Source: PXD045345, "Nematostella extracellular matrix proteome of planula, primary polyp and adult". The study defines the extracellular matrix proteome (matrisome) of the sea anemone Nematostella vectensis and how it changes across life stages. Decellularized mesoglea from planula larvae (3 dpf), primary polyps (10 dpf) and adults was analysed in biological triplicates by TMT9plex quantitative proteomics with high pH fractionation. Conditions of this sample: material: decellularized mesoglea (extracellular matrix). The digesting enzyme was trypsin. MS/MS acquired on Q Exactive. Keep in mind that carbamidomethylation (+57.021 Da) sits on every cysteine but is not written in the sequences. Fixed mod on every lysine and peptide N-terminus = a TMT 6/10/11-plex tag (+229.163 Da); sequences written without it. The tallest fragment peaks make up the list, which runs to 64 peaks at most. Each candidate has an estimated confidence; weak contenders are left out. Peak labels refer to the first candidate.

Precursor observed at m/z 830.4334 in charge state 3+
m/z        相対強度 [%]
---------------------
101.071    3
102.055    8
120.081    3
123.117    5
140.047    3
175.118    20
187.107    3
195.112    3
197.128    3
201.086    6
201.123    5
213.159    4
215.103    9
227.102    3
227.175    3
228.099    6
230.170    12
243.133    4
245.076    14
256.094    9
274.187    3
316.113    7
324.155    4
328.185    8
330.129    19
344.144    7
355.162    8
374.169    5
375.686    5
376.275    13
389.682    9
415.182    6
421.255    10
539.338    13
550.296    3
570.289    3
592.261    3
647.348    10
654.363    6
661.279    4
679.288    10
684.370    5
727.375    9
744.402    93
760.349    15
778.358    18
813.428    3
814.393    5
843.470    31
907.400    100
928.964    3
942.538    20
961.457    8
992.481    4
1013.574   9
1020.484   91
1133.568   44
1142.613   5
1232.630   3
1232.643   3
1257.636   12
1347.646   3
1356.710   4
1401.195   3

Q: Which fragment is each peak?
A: 175.118 (y1 +R), 274.187 (y2 +V), 421.255 (y3 +F), 550.296 (y4 +E), 647.348 (y5 +P), 744.402 (y6 +P), 843.470 (y7 +V), 942.538 (y8 +V), 1013.574 (y9 +A), 1142.613 (y10 +E), 1257.636 (y11 +D), 1356.710 (y12 +V), 592.261 (b3 +DSC), 679.288 (b4 +S), 778.358 (b5 +V), 907.400 (b6 +E), 1020.484 (b7 +L), 1133.568 (b8 +L), 1232.643 (b9 +V), 727.375 (y6-NH3), 661.279 (b4-H2O), 760.349 (b5-H2O), 187.107 (internal SV), 195.112 (internal PP), 197.128 (internal VP), 201.086 (internal EA), 213.159 (internal LV), 215.103 (internal VD), 227.102 (internal PE), 227.175 (internal LL), 243.133 (internal EL), 245.076 (internal DE), 316.113 (internal DEA), 324.155 (internal PPE), 328.185 (internal LVD), 344.144 (internal VDE), 374.169 (internal PEF), 415.182 (internal VDEA), 570.289 (internal PPEFV), 102.055 (imm E), 120.081 (imm F), 230.170 (cleaved tag)

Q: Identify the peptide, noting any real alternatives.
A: DSCSVELLVDEAVVPPEFVR [confident, 99%]

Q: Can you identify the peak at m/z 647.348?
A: m/z 647.348 = y5; the last 5 residues (PEFVR), charge 1+.

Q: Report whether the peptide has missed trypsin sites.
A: The peptide contains none.